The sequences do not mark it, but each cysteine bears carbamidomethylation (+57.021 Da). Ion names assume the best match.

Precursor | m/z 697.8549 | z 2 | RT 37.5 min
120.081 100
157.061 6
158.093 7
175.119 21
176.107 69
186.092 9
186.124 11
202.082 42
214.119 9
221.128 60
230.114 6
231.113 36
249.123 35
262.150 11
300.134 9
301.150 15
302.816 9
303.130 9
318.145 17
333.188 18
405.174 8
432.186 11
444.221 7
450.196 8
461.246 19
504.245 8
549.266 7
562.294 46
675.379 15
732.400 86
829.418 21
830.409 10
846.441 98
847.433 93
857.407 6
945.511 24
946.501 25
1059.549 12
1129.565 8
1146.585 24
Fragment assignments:
mz,ion
120.08,imm(F)
158.09,y_1-NH3
175.12,y_1
186.12,internal NV-CO
202.08,internal SN
214.12,internal NV
221.13,a_2
230.11,internal TQ
231.11,b_2-H2O
249.12,b_2
262.15,y_2
301.15,internal SNV
303.13,internal TSN
318.15,b_3-H2O
333.19,y_3
432.19,b_4-H2O
444.22,y_4-NH3
450.20,b_4
461.25,y_4
549.27,b_5
562.29,y_5
675.38,y_6
732.40,y_7
829.42,y_8-NH3
846.44,y_8
945.51,y_9
1059.55,y_10
1129.57,y_11-NH3
1146.59,y_11
Proposed peptide: FTSNVNGLTQASR (prob. 99%)
PTMs: none | Molecular formula: C58H95N19O21 | Precursor mass error: +0.2 ppm | Intensity explained: 76% | Measured neutral mass: 1393.695 Da

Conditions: The study's record names Candida albicans and Proteus mirabilis HI4320. Sample details: strain: HI4320; medium: KBM cell culture medium; treatment: none (unconditioned medium); time: 5 h. The digestion used trypsin. For these measurements the instrument was Q Exactive HF.